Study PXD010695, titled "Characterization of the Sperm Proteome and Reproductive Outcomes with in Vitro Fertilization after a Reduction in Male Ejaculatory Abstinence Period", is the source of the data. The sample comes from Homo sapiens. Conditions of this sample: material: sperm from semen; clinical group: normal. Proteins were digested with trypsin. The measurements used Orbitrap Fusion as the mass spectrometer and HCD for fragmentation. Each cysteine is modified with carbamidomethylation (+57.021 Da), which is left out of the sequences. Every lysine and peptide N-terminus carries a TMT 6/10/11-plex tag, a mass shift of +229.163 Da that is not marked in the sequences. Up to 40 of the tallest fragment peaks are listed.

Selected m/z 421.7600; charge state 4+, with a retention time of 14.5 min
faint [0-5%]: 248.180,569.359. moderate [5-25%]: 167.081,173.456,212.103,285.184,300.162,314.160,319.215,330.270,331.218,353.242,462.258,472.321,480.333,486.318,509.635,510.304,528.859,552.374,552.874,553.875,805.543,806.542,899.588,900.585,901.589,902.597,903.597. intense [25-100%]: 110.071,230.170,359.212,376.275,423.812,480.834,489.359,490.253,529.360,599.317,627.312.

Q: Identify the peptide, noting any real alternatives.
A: EMHPNKLK (0.99)

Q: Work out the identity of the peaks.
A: 376.28 is y(1); 489.36 is y(2); 423.81 is y(3) 2+; 480.83 is y(4) 2+; 529.36 is y(5) 2+; 353.24 is y(5) 3+; 359.21 is b(1); 490.25 is b(2); 627.31 is b(3); 314.16 is b(3) 2+; 472.32 is y(4)-NH3 2+; 331.22 is a(1); 462.26 is a(2); 599.32 is a(3); 212.10 is PN internal; 569.36 is PNK internal; 110.07 is Imm-H; 230.17 is intact tag

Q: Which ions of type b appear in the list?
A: b1, b2 and b3.